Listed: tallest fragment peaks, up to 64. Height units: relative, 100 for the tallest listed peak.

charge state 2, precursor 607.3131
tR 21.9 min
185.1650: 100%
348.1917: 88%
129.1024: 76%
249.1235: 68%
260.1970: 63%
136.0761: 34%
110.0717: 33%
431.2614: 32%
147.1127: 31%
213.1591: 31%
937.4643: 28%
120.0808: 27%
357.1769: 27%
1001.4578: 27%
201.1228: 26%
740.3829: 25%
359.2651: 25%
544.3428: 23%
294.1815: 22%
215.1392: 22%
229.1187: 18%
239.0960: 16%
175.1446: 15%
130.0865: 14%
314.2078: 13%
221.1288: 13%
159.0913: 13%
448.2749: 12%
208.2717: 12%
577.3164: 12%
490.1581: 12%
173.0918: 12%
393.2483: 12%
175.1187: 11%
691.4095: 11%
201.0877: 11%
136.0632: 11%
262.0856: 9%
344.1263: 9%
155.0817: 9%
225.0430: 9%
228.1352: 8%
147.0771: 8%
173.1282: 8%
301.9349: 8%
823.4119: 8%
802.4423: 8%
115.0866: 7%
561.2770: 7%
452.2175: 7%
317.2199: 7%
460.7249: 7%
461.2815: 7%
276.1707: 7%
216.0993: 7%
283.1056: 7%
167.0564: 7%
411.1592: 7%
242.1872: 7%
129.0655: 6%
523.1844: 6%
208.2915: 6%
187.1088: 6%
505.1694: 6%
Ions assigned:
m/z 147.1127: y1 +K
m/z 260.1970: y2 +L
m/z 448.2749: y4 +ST
m/z 577.3164: y5 +E
m/z 740.3829: y6 +Y
m/z 1001.4578: y8 +NM(+15.99)
m/z 213.1591: b2 +VI
m/z 129.1024: y1-H2O
m/z 130.0865: y1-NH3
m/z 242.1872: y2-H2O
m/z 823.4119: y7-CH4SO
m/z 937.4643: y8-CH4SO
m/z 185.1650: a2
m/z 136.0761: Imm-Y
Peptide: VINM(+15.99)YESTLK (99%)
PTMs: oxidation on M4
Elemental formula: C53H88N12O18S
Calculated monoisotopic mass: 1212.6060 Da
Residues whose order the peaks leave open: V1-I2, N3-M4, S7-T8

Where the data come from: Cleavage enzyme: trypsin. Instrument: Q Exactive (fragmentation by HCD).